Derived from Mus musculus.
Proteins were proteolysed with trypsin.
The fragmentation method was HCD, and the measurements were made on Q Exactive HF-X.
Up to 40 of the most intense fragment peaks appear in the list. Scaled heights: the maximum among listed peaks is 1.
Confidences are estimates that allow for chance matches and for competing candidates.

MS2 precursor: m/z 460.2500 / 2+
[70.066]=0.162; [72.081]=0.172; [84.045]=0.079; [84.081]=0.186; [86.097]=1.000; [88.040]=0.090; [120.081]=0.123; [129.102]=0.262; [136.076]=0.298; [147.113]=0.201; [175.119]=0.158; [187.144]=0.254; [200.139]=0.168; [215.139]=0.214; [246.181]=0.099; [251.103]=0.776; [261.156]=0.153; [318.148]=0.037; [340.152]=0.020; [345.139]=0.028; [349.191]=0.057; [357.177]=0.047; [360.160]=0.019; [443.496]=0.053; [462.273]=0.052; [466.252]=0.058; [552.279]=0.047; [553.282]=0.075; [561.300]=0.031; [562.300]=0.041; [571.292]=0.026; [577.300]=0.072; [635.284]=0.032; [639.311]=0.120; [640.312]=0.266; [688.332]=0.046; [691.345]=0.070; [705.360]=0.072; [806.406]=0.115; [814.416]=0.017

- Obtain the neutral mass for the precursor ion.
  Result 918.485 Da; calc: (m/z − 1.00728) × 2.

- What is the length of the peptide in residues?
  A total of 8 residues.

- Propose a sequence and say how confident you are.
  ITQDLMAK, probability 99%

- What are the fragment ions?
  84.05 Imm-Q-NH3
84.08 Imm-K-NH3
86.10 Imm-L/I
88.04 Imm-D
129.10 y(1)-H2O
147.11 y(1)
187.14 a(2)
200.14 y(2)-H2O
215.14 b(2)
345.14 internal TQD
349.19 y(3)
357.18 internal QDL
360.16 internal DLM
462.27 y(4)
577.30 y(5)
688.33 y(6)-NH3
705.36 y(6)
806.41 y(7)

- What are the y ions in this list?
  y1, y3, y4, y5, y6 and y7.

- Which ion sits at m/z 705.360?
  m/z 705.360 is identified as y(6), representing the last 6 residues (QDLMAK), charge 1+.